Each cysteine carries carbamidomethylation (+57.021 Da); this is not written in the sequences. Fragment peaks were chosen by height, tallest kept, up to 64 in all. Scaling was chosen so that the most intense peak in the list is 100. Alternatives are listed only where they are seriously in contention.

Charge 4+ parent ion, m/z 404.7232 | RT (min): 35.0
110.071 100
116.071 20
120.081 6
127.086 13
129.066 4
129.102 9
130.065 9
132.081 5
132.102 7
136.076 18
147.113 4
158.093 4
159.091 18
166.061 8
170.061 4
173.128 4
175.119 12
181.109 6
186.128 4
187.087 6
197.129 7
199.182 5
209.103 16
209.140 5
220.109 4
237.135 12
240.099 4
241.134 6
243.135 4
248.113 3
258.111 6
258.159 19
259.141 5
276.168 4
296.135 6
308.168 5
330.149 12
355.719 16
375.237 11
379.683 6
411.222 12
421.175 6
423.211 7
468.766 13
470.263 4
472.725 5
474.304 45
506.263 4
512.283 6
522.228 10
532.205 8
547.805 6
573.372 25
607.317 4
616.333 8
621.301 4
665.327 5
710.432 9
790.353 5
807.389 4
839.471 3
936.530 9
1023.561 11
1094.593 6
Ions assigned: 175.119 -> y1 +R; 276.168 -> y2 +T; 375.237 -> y3 +V; 474.304 -> y4 +V; 573.372 -> y5 +V; 710.432 -> y6 +H; 355.719 -> y6++; 839.471 -> y7 +E; 936.530 -> y8 +P; 468.766 -> y8++; 1023.561 -> y9 +S; 512.283 -> y9++; 1094.593 -> y10 +A; 547.805 -> y10++; 616.333 -> y11++ +H; 411.222 -> y11+++; 158.093 -> y1-NH3; 259.141 -> y2-NH3; 607.317 -> y11-H2O++; 258.159 -> a2; 181.109 -> internal HA-CO; 209.103 -> internal HA; 209.140 -> internal VH-CO; 237.135 -> internal VH; 296.135 -> internal HAS; 423.211 -> internal WVH; 110.071 -> imm H; 159.091 -> imm W
Rank 1: VWVHASPEHVVVTR
Estimated confidence: secure
Mods: none; Elemental formula: C74H114N22O19; Calculated monoisotopic mass: 1614.8631 Da; Precursor mass error: +0.4 ppm; Explained intensity: 63%; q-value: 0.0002; Organism: Homo sapiens; Specificity: one end was not made by the enzyme; Stretches of unproven order: V1-V3

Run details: The sample derives from Homo sapiens. Sample conditions: material: urine; method: Orbitrap Exploris 480, FAIMS 3 compensation voltages, 180 min gradient. Proteins were digested with trypsin. Fragmentation used: HCD.